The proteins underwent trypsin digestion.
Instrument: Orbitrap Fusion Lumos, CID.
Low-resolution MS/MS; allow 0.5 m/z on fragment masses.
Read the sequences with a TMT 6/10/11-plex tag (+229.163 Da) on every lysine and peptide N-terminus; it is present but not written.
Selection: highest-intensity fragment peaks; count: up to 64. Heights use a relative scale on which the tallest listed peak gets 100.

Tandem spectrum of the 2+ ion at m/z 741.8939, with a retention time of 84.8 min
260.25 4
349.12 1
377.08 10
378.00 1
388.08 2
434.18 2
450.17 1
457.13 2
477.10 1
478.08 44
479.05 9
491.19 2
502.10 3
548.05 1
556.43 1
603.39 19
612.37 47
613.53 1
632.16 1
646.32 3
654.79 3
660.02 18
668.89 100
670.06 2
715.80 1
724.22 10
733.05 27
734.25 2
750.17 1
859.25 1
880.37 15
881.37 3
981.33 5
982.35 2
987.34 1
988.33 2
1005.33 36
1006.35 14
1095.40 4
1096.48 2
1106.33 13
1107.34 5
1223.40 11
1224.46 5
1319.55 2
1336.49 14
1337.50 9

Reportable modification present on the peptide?
No modifications to list.

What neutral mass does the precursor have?
That works out to 1481.773 Da: (m/z − 1.00728) × 2.

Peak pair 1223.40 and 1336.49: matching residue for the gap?
With a residue mass of 113.08, leucine or isoleucine (L/I) matches the gap of 113.09.

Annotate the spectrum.
b2+	478.08
y9+	1005.33
y5+	603.39
b6+	880.37
b10+	1336.49
y9+ isotope	1006.35
y10+	1106.33
b9+	1223.40
b1+	377.08
b10+ isotope	1337.50
b2+ isotope	479.05
b7+	981.33
b9+ isotope	1224.46
y10+ isotope	1107.34
y2+	260.25
b8+	1095.40
b6+ isotope	881.37
y4+	502.10
y9-NH3+	988.33
b7+ isotope	982.35
b8+ isotope	1096.48
y3+	388.08
b1+ isotope	378.00

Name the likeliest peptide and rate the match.
FTPGTFTNQIQ
Conf.: 0.99

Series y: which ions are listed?
y2, y3, y4, y5, y9 and y10.

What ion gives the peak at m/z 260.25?
For m/z 260.25, the assignment is y2+: the last 2 residues (IQ), charge 1+.